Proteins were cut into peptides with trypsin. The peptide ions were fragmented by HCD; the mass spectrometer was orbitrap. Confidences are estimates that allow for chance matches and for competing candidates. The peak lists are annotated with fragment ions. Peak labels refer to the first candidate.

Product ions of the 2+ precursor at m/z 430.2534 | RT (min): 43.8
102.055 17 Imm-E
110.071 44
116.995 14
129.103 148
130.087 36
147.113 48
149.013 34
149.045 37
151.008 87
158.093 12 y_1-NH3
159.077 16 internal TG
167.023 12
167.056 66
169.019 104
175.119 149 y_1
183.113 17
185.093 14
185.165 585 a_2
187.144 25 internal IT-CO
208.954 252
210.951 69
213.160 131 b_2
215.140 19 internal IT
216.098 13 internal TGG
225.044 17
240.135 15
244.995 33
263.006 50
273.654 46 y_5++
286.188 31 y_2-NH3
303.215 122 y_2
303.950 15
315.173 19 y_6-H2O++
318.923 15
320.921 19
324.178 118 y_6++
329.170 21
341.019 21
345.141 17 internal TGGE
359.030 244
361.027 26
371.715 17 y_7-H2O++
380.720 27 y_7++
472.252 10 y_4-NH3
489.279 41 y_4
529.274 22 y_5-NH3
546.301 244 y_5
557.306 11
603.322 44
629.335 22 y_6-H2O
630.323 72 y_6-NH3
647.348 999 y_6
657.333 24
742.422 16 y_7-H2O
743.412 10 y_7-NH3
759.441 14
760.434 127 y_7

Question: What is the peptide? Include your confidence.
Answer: VITGGEKR (0.99)

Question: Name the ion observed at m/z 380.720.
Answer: m/z 380.720 is identified as y_7++, representing the last 7 residues (ITGGEKR), charge 2+.